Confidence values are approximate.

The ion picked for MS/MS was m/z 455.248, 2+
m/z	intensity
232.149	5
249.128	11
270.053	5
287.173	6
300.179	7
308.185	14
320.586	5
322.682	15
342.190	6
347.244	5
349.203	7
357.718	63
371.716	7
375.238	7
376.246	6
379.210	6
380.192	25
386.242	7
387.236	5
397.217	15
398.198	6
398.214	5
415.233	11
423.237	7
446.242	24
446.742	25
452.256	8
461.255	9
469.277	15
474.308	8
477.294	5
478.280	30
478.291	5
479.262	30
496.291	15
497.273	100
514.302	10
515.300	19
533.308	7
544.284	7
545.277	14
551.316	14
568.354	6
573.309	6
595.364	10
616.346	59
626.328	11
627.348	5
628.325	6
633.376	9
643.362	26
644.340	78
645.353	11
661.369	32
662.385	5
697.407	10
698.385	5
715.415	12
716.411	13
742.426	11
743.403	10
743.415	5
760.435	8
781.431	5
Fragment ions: 249.128 (y2+ +VM), 781.431 (y7+), 415.233 (b4+), 514.302 (b5+ +V), 661.369 (b6+ +F), 760.435 (b7+ +V), 397.217 (b4-H2O+), 496.291 (b5-H2O+), 497.273 (b5-NH3+), 643.362 (b6-H2O+), 644.340 (b6-NH3+), 742.426 (b7-H2O+), 743.403 (b7-NH3+), 371.716 (b7-H2O++), 387.236 (a4+), 633.376 (a6+), 446.242 (precursor-H2O++), 287.173 (int GTK), 375.238 (int KVF), 386.242 (int GTKV), 474.308 (int KVFV), 446.742 (precursor-H2O++ M+1)
Putative IDs:
  QGTKVFVM - 0.99
Chemical formula: C41H68N10O11S
Calculated monoisotopic mass: 908.4790 Da
Cleavages seen: 5 of 7
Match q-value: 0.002
Protein's organism: Mus musculus
Measured neutral mass: 908.481 Da

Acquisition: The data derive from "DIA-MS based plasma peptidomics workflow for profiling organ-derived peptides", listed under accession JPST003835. The sample was obtained from Mus musculus. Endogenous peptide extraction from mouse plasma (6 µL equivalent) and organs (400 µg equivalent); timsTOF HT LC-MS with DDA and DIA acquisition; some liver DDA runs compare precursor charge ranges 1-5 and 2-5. Experimental condition: material: plasma; extract: endogenous peptide extract. The spectra come from peptides that were not subjected to protease digestion. Analysis was carried out on timsTOF HT.